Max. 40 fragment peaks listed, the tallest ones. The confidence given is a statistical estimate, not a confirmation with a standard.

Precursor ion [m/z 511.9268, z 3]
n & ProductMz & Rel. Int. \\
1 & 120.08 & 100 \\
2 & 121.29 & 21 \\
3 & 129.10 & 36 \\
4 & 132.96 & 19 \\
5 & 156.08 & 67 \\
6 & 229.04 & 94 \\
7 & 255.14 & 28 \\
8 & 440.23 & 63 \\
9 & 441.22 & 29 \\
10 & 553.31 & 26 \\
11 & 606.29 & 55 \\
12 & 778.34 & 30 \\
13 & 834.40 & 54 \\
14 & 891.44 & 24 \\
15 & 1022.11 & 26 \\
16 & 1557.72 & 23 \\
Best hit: KSGEGFIDFIGQVH
Estimated confidence: strong
PTMs: none
Calculated monoisotopic mass: 1532.7623 Da
Error: -2.5 ppm
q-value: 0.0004
Precursor neutral mass: 1532.759 Da
What each peak is: 120.08 = imm. F | 156.08 = y1 | 255.14 = y2 | 440.23 = y4 | 553.31 = y5 | 606.29 = b6 | 834.40 = b8

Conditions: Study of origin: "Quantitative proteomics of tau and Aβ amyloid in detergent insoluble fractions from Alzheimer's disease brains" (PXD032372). Sample organism: Homo sapiens. Conditions of this sample: material: frontal cortex; clinical group: Alzheimer's disease. Enzymatic digestion was performed using Lys-N. The instrument was Orbitrap Eclipse, and the fragmentation method was HCD.